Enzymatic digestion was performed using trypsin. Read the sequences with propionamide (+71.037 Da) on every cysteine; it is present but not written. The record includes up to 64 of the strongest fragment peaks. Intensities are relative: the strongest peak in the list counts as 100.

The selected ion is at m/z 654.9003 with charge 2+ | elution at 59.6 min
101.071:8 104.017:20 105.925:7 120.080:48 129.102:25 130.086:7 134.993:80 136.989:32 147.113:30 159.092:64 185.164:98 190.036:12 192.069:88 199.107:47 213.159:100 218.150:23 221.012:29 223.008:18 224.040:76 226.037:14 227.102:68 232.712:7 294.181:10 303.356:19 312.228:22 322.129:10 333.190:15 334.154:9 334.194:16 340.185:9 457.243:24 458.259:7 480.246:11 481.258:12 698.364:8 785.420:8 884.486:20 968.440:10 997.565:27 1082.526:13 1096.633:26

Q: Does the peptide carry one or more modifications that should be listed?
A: No modification to report.

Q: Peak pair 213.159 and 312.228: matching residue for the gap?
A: The residue mass of valine (V) is 99.068, which matches the gap of 99.069.

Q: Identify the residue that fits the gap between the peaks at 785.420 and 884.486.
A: A residue mass of 99.068, that of valine (V), matches the observed gap of 99.066.

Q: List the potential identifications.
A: VLVLVNTIYFK
Confidence: confident, 99%
Not ruled out: n/a

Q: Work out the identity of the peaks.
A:
ion	m/z
F immonium	120.080
y_1-H2O	129.102
y_1-NH3	130.086
y_1	147.113
a_2	185.164
b_2	213.159
y_2	294.181
b_3	312.228
y_3	457.243
y_6	785.420
y_7	884.486
y_8	997.565
y_9	1096.633

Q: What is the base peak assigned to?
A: The peak at m/z 213.159 is b_2: the first 2 residues (VL), charge 1+.

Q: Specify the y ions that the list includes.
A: y1, y2, y3, y6, y7, y8 and y9.

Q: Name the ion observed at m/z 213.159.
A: m/z 213.159 is b_2: the first 2 residues (VL), charge 1+.